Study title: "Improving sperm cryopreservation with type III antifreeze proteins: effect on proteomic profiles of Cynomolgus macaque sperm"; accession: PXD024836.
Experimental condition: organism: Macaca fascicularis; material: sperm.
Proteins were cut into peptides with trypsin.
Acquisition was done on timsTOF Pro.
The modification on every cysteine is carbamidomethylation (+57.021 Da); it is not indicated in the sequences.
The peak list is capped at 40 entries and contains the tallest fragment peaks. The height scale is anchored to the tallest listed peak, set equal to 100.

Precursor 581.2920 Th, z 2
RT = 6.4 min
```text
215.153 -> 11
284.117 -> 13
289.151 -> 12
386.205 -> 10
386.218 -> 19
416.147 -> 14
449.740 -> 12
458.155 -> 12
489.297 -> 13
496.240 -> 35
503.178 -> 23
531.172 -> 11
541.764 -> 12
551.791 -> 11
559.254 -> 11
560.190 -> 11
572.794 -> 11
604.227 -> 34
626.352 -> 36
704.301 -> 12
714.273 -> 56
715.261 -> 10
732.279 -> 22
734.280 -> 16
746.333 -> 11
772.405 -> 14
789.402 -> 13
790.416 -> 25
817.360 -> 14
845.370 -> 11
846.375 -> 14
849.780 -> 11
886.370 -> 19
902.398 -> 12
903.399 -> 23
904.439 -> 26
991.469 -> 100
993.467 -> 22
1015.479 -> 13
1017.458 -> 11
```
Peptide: AVSDYHTQIK
Confidence in the match: very strong
Elemental formula: C51H80N14O17
Bond coverage: 6 of 9
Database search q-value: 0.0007
Neutral mass: 1160.569 Da
Stretches of unproven order: A1-V2, D4-Y5, T7-Q8
Ions assigned:
991.47  y8
626.35  y5
496.24  y8(2+)
904.44  y7
489.30  y4
1015.48  b9
902.40  b8
386.21  y6-H2O(2+)